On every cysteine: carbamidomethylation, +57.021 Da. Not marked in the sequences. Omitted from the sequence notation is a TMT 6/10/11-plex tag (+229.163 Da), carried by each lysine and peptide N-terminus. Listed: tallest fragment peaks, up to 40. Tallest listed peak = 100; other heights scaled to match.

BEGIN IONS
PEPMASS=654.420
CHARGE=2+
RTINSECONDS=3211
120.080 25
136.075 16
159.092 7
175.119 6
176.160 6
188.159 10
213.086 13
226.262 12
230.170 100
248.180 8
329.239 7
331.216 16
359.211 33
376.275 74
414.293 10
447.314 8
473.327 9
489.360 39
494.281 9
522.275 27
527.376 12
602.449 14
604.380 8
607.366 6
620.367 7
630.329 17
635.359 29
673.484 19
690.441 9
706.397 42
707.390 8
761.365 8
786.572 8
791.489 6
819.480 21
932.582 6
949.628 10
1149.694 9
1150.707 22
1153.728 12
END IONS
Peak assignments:
| m/z | ion |
|---|---|
| 136.075 | Y immonium |
| 230.170 | intact tag |
| 331.216 | a(1) |
| 359.211 | b(1) |
| 376.275 | y(1) |
| 489.360 | y(2) |
| 494.281 | a(2) |
| 522.275 | b(2) |
| 602.449 | y(3) |
| 607.366 | a(3) |
| 635.359 | b(3) |
| 673.484 | y(4) |
| 706.397 | b(4) |
| 786.572 | y(5) |
| 791.489 | a(5) |
| 819.480 | b(5) |
| 949.628 | y(6) |
Interpretation: EYLAILK, almost certain, 99%
Mods: only the fixed ones
Elemental formula: C57[13C]8H108N10[15N]2O15
Calculated monoisotopic mass: 1306.8266 Da
Matched intensity: 66%
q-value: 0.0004
From protein: Abnormal spindle-like microcephaly-associated protein (ASPM, Q8IZT6)
Residues: 2973-2979
Organism: Homo sapiens
Observed mass: 1306.825 Da

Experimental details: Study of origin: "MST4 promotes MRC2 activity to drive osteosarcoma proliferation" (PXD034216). Sample species: Homo sapiens. Sample details: strain: SaOS-2; material: osteosarcoma cells; tmt mix: MST4 overexpression and empty vector control, three replicates each. Digestion enzyme: trypsin. The spectra come from Orbitrap Fusion, and fragmentation was by HCD.